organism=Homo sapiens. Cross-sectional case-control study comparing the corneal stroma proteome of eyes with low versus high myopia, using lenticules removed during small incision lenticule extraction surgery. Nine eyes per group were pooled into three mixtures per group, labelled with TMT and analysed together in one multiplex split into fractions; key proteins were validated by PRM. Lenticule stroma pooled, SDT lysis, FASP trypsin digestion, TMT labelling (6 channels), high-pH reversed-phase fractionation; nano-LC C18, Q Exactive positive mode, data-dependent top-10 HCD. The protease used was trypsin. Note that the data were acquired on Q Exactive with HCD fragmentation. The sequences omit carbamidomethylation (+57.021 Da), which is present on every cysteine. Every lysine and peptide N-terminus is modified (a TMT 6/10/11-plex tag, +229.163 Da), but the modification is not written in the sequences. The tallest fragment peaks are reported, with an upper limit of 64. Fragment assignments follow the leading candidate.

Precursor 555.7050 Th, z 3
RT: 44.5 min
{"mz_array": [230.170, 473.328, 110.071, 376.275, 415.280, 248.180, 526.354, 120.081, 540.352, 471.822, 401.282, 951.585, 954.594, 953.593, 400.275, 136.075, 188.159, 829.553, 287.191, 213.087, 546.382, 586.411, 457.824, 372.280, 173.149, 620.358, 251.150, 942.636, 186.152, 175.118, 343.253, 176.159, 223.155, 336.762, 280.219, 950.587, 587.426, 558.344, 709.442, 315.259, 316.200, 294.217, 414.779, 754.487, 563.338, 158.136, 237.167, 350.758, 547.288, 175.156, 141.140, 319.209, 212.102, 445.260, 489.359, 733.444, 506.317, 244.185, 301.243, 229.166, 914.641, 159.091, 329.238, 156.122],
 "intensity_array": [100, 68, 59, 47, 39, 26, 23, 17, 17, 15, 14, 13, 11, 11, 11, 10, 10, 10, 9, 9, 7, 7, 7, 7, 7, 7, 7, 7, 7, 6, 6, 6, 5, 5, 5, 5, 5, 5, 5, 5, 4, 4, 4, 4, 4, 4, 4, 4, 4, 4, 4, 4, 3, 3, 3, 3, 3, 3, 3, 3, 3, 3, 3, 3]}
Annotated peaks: 376.28 (y1 +K), 473.33 (y2 +P), 237.17 (y2++), 586.41 (y3 +L), 587.43 (b1 +K), 294.22 (b1++), 350.76 (b2++ +L), 829.55 (b3 +E), 415.28 (b3++), 942.64 (b4 +L), 471.82 (b4++), 540.35 (b5++ +H), 914.64 (a4), 110.07 (imm. H), 230.17 (intact tag)
Candidates:
- KLELHLPK 99%
Formula: C70[13C]12H140N15[15N]3O17 | Calculated monoisotopic mass: 1664.0957 Da | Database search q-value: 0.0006 | Order not shown by the fragments: none